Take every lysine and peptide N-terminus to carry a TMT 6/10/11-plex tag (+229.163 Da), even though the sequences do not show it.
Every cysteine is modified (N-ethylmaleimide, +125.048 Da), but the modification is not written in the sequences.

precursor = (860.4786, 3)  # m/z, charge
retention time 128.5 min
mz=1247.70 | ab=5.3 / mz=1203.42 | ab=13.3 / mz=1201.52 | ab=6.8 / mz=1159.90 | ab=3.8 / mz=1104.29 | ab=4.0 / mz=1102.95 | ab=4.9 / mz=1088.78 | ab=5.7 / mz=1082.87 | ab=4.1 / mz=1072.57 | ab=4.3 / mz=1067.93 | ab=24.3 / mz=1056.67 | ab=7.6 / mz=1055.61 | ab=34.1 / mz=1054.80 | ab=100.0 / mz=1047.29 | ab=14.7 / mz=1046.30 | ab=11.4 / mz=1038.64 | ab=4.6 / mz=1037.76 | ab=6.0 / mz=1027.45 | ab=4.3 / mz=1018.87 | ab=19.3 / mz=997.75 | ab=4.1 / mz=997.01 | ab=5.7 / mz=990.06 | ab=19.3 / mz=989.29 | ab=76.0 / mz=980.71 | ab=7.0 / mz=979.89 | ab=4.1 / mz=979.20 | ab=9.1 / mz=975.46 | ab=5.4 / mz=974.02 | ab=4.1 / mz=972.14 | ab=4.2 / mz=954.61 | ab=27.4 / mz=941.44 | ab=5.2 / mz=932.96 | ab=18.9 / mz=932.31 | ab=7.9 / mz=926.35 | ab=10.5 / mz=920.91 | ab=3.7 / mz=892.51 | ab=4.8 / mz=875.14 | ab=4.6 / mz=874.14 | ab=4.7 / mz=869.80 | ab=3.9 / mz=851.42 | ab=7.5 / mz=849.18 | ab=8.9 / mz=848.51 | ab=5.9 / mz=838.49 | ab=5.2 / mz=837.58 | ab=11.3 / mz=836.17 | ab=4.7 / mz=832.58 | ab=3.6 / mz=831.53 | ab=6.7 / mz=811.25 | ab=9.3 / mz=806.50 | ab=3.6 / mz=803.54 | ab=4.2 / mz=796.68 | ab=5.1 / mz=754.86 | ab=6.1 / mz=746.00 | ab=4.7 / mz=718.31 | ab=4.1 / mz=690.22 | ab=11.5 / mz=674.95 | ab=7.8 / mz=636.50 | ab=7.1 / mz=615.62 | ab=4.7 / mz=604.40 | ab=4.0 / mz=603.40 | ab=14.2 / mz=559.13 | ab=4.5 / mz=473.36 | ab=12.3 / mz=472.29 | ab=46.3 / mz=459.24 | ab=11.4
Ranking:
- TQPPAISLNNLELQDLMPISR | 0.90
Formula: C110[13C]4H192N29[15N]O35S | Theoretical neutral mass: 2578.3992 Da | Error: +5.7 ppm | Matched intensity: 51% | Backbone bonds with an ion: 11 of 20 | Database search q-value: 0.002 | Protein's organism: Mus musculus | Precursor neutral mass: 2578.414 Da | Stretches of unproven order: T1-Q2, P3-I6, S7-L8, N9-L11, P18-S20
Identified fragments: y4+ = 472.29, y5+ = 603.40, y7+ = 831.53, y9+ = 1072.57, y10+ = 1201.52, b2+ = 459.24, b6+ = 837.58, b8+ = 1037.76, b11++ = 690.22, b13++ = 811.25, b15++ = 932.96, b16++ = 989.29, b17++ = 1054.80, b20++ = 1203.42, y4+ isotope = 473.36, y5+ isotope = 604.40, y7+ isotope = 832.58, b6+ isotope = 838.49, b8+ isotope = 1038.64

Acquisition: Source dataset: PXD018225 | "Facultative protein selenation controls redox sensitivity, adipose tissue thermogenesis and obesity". Source species: Mus musculus. The proteins had been digested by trypsin. Data were collected with CID fragmentation on LTQ Orbitrap Velos. Low-resolution MS/MS; allow 0.5 m/z on fragment masses.